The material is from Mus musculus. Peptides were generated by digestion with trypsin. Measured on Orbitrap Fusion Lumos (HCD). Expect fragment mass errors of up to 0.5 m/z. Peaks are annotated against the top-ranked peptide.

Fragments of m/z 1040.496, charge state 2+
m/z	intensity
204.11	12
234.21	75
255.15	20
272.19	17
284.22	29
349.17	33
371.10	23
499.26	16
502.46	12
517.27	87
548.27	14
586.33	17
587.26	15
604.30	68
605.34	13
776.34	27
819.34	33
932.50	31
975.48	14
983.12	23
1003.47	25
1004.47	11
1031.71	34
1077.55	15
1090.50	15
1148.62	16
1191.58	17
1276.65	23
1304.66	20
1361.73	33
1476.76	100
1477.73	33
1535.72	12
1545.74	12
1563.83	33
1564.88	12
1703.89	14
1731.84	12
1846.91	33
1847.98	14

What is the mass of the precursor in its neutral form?
2078.977 Da = 2 × (m/z − 1.00728).

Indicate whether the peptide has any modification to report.
The answer is no.

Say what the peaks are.
y2 +SK (234.21) | y3 +D (349.17) | y5 +PA (517.27) | y6 +S (604.30) | y8 +GD (776.34) | y11 +STL (1077.55) | y12 +A (1148.62) | y15 +SEI (1477.73) | y19 2+ (983.12) | b2 +DR (272.19) | b7 (819.34) | b8 +I (932.50) | b9 +A (1003.47) | b10 +S (1090.50) | b11 +T (1191.58) | b12 +L (1304.66) | b13 +G (1361.73) | b14 +D (1476.76) | b15 +S (1563.83) | b17 +PA (1731.84) | b18 +D (1846.91) | y5-H2O (499.26) | b2-NH3 (255.15) | b15-H2O (1545.74) | a9 (975.48) | a12 (1276.65) | a15 (1535.72) | a17 (1703.89) | b5-NH3 or y6-H2O (586.33) | p-H2O 2+ (1031.71) | y6 isotope (605.34) | b9 isotope (1004.47) | b15 isotope (1564.88) | b18 isotope (1847.98)

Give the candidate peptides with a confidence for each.
DRPSFSEIASTLGDSPADSK (confidence 99%)